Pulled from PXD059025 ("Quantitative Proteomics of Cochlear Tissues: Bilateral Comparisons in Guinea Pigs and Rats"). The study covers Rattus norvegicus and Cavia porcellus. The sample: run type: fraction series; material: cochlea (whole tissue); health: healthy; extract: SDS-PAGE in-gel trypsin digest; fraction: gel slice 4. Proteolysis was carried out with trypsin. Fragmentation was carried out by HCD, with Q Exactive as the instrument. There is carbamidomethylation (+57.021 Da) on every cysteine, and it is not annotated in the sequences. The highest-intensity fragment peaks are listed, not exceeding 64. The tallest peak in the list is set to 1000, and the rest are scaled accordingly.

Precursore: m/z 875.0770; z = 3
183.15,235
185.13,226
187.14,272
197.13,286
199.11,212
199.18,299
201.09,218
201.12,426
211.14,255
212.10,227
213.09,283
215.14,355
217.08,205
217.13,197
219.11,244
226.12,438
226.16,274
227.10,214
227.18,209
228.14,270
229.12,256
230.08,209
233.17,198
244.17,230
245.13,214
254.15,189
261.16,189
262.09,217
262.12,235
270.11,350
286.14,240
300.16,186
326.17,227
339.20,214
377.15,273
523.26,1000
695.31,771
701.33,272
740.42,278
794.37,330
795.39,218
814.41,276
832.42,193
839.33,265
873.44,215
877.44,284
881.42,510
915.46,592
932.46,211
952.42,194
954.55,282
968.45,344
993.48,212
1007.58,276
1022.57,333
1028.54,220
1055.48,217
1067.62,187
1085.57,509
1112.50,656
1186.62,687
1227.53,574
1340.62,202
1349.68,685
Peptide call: TCYNSVNIAFLIDGSSSVGDSNFR - near certain
Modified residues: only the fixed ones
Formula: C112H171N31O40S
Monoisotopic mass: 2622.2020 Da
Precursor error: +2.7 ppm
Matched intensity: 25%
Ion assignments:
* 523.26 = y4
* 695.31 = y6
* 1112.50 = y11
* 1227.53 = y12
* 881.42 = y8
* 968.45 = y9
* 286.14 = int. IDG
* 1055.48 = y10
* 262.09 = b2
* 1340.62 = y13
* 952.42 = b8
Another precursor seems to contribute: EASIYTGITLSEYFR [z=2] - b2 201.09, y5 701.33, y6 814.41, y7 915.46, y8 1028.54, y9 1085.57, y10 1186.62, y11 1349.68